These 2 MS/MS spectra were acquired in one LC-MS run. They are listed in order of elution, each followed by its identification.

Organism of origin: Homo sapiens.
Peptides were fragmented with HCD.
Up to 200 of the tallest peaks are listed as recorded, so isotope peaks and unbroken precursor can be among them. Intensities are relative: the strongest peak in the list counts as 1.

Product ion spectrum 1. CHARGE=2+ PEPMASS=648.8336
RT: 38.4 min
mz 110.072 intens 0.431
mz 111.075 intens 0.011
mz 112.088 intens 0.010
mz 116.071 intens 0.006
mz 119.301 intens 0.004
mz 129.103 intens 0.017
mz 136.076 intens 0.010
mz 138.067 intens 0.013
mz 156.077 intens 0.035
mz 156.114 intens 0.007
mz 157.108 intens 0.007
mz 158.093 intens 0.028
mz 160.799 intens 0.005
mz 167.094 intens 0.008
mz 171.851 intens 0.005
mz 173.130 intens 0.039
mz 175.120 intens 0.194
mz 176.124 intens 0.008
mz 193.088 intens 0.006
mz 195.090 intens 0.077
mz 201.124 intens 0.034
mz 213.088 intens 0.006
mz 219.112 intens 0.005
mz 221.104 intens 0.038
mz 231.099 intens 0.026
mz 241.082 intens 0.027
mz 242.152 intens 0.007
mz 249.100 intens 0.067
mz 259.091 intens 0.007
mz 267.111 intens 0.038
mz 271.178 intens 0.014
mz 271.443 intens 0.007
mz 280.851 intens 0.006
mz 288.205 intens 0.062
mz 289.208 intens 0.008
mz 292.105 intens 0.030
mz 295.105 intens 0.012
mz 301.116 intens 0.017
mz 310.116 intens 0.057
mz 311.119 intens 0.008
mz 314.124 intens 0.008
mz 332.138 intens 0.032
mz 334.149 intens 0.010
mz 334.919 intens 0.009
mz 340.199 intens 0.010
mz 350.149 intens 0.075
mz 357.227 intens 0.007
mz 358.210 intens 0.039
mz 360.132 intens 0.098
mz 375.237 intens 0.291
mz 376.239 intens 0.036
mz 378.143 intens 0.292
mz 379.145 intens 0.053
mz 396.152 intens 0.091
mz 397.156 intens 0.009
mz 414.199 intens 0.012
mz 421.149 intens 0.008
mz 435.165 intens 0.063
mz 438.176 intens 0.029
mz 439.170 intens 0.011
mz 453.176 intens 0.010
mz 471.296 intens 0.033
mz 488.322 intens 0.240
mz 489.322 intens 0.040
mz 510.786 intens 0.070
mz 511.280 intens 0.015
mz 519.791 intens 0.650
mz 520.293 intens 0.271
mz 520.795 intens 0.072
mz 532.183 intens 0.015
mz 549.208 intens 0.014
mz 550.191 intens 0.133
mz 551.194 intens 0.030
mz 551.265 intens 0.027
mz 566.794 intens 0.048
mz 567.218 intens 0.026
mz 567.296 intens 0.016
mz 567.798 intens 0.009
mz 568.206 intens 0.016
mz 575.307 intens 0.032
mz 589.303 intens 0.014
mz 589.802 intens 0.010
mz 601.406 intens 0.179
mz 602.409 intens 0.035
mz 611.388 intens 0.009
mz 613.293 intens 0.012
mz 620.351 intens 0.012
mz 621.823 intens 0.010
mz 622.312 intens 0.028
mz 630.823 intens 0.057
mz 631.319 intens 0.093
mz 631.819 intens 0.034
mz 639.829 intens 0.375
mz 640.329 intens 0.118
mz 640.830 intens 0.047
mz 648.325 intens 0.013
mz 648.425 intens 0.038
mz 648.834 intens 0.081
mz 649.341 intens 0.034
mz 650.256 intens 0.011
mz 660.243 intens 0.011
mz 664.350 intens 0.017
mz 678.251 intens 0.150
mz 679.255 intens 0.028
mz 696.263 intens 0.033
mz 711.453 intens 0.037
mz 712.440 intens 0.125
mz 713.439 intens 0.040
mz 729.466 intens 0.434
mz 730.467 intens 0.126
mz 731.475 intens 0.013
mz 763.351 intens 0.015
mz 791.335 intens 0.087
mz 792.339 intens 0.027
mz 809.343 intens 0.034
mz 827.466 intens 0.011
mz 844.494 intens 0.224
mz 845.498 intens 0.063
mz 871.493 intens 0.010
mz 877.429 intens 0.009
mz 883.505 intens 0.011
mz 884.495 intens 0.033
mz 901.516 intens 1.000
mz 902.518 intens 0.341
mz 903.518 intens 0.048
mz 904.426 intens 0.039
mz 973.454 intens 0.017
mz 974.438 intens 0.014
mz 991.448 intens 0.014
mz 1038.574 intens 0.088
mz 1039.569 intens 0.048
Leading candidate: EEHGDQLLSIR
Conf.: 0.99
Mass error: +4.4 ppm | Backbone bonds with an ion: 9 of 10 | Protein: Microtubule-associated tumor suppressor candidate 2 (MTUS2, Q5JR59) | Protein's organism: Homo sapiens | Order not fixed by the main ion series: none
Fragment ions: 901.516 [y8]; 519.791 [y9^2]; 729.466 [y6]; 110.072 [imm H]; 639.829 [p-18^2]; 902.518 [y8 iso1]; 378.143 [b3-18]; 375.237 [y3]; 520.293 [y9^2 iso1]; 488.322 [y4]; 844.494 [y7]; 175.120 [y1]; 601.406 [y5]; 678.251 [b6-18]; 550.191 [b5-18]; 730.467 [y6 iso1]; 712.440 [y6-17]; 640.329 [p-18^2 iso1]; 396.152 [b3]; 1038.574 [y9]; 791.335 [b7-18]; 648.834 [p^2]; 195.090 [HG internal]; 520.795 [y9^2 iso2]; 510.786 [y9-18^2]; 249.100 [EH-18 internal]; 435.165 [b4-18]; 845.498 [y7 iso1]; 288.205 [y2]; 310.116 [HGD internal]; 379.145 [b3-18 iso1]; 903.518 [y8 iso2]; 1039.569 [y9 iso1]; 640.830 [p-18^2 iso2]; 713.439 [y6-17 iso1]; 489.322 [y4 iso1]; 358.210 [y3-17]; 904.426 [b8-18]; 173.130 [LS-28 internal]; 267.111 [EH internal]; 711.453 [y6-18]; 376.239 [y3 iso1]; 602.409 [y5 iso1]; 809.343 [b7]; 649.341 [p^2 iso1]; 201.124 [LS internal]; 696.263 [b6]; 471.296 [y4-17]; 884.495 [y8-17]; 575.307 [y10-18^2]; 551.194 [b5-18 iso1]; 438.176 [HGDQ internal]; 679.255 [b6-18 iso1]; 158.093 [y1-17]; 241.082 [b2-18]; 792.339 [b7-18 iso1]; 231.099 [a2]; 301.116 [GDQ internal]; 568.206 [b5]; 511.280 [y9-17^2]; 271.178 [y2-17]; 991.448 [b9-18]; 731.475 [y6 iso2]; 414.199 [GDQL internal]; 827.466 [y7-17]; 883.505 [y8-18]; 111.075 [imm H iso1]; 453.176 [b4]; 112.088 [imm R-17]; 397.156 [b3 iso1]; 167.094 [HG-28 internal]; 176.124 [y1 iso1]; 311.119 [HGD internal iso1]; 289.208 [y2 iso1]; 259.091 [b2]; 357.227 [y3-18]; 157.108 [y1-18]; 242.152 [QL internal]

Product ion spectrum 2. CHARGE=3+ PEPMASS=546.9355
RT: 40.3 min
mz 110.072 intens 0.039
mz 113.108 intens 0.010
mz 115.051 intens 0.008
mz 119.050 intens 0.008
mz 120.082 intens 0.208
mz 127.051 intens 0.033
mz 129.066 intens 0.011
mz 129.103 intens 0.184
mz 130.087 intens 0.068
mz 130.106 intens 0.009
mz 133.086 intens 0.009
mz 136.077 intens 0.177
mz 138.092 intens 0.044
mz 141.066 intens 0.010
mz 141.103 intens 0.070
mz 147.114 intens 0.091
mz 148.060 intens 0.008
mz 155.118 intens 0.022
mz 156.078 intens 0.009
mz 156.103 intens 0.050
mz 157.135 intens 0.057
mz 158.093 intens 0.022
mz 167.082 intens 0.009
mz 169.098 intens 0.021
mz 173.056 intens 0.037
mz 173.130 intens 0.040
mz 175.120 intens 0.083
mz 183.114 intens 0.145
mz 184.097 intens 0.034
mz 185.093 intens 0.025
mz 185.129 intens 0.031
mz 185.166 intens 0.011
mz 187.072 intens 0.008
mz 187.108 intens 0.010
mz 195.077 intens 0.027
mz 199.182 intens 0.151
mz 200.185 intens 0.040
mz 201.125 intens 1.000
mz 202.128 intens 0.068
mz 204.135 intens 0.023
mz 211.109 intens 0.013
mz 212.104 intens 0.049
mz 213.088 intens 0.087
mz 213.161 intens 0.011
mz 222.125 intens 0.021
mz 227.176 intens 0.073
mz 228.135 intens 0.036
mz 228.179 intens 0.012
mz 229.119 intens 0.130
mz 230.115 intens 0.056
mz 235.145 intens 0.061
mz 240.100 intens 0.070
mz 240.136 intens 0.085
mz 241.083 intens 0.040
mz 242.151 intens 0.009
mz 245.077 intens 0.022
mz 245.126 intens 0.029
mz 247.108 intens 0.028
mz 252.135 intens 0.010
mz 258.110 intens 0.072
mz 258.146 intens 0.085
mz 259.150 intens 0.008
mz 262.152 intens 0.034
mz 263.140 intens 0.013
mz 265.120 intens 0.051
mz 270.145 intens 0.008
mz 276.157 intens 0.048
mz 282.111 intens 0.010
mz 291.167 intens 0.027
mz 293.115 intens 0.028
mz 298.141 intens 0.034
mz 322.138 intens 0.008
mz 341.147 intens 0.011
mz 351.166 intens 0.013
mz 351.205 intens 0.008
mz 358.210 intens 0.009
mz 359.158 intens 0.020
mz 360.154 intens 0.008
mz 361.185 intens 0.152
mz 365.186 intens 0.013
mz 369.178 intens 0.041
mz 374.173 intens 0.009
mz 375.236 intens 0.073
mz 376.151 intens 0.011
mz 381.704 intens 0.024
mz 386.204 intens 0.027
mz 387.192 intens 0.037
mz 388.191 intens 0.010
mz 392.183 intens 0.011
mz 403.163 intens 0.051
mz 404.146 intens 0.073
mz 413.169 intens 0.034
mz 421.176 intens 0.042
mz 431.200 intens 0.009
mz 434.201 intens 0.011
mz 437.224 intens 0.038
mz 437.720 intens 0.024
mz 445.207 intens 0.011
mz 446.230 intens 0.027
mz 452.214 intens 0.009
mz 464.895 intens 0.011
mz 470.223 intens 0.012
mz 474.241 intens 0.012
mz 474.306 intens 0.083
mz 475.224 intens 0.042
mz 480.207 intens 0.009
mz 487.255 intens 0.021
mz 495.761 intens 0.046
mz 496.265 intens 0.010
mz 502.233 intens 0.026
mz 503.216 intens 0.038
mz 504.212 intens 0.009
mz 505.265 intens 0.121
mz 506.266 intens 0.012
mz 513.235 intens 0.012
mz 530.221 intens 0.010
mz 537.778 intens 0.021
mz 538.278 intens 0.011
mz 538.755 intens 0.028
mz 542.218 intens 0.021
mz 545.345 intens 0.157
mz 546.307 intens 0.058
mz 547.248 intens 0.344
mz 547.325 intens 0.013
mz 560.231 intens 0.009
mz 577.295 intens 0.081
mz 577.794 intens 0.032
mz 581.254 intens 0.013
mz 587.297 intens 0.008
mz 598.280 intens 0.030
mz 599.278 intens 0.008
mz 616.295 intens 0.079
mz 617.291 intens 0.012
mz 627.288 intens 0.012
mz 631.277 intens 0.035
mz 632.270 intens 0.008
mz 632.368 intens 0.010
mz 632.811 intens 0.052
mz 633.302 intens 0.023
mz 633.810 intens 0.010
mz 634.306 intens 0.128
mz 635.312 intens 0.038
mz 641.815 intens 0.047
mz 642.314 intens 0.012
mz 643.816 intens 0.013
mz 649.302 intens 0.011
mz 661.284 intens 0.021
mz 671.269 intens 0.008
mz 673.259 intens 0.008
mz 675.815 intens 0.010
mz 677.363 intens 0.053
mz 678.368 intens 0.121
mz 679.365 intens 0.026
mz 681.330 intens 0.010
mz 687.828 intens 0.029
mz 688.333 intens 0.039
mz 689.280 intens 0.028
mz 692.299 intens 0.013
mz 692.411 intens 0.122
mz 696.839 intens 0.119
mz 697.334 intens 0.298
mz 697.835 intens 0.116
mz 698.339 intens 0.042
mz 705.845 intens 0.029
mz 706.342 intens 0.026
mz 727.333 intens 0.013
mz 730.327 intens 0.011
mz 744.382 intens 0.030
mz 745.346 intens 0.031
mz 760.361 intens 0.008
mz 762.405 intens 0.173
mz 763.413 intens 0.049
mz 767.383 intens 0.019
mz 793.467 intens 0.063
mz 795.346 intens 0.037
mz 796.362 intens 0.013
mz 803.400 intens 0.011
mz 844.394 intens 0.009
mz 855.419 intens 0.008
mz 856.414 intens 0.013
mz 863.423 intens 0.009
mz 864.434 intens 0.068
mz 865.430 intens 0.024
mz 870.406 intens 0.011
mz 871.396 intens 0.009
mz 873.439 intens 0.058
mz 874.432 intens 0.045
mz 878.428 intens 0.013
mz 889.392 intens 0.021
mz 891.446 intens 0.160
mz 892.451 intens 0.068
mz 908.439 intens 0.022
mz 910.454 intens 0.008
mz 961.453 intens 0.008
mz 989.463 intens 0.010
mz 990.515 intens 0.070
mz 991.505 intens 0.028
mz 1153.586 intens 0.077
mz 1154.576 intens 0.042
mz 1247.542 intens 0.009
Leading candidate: N(deam)LQEYVEKETQEK
Conf.: 0.98
Mass error: +3.8 ppm | Backbone bonds with an ion: 10 of 12 | Protein: Microtubule-associated tumor suppressor candidate 2 (MTUS2, Q5JR59) | Protein's organism: Homo sapiens | Order not fixed by the main ion series: N1-L2, T10-Q11
Fragment ions: 201.125 [a2]; 697.334 [y11-17^2]; 129.103 [y1-18]; 136.077 [imm Y]; 762.405 [y6]; 891.446 [y7]; 229.119 [b2]; 634.306 [y5]; 505.265 [y4]; 696.839 [y11-18^2]; 697.835 [y11-17^2 iso1]; 147.114 [y1]; 258.146 [y2-18]; 577.295 [y9^2]; 616.295 [y5-18]; 1153.586 [y9]; 258.110 [QE internal]; 240.100 [QE-18 internal]; 990.515 [y8]; 892.451 [y7 iso1]; 202.128 [a2 iso1]; 130.087 [y1-17]; 235.145 [YV-28 internal]; 873.439 [y7-18]; 230.115 [TQ internal]; 632.811 [y10-18^2]; 265.120 [EY-28 internal]; 403.163 [QEY-18 internal]; 212.104 [TQ-18 internal]; 763.413 [y6 iso1]; 276.157 [y2]; 641.815 [y10^2]; 495.761 [y8^2]; 698.339 [y11-17^2 iso2]; 421.176 [QEY internal]; 635.312 [y5 iso1]; 437.224 [y7-18^2]; 387.192 [y3-17]; 631.277 [b5-18]; 577.794 [y9^2 iso1]; 705.845 [y11^2]; 293.115 [EY internal]; 386.204 [y3-18]; 446.230 [y7^2]; 706.342 [y11^2 iso1]; 381.704 [y6^2]; 633.302 [y10-17^2]; 487.255 [y4-18]; 359.158 [ETQ internal]; 263.140 [YV internal]; 211.109 [b2-18]; 506.266 [y4 iso1]; 642.314 [y10^2 iso1]; 392.183 [EYV internal]; 341.147 [ETQ-18 internal]; 633.810 [y10-17^2 iso1]; 496.265 [y8^2 iso1]; 374.173 [EYV-18 internal]; 242.151 [LQ internal]; 130.106 [y1-18 iso1]; 259.150 [y2-18 iso1]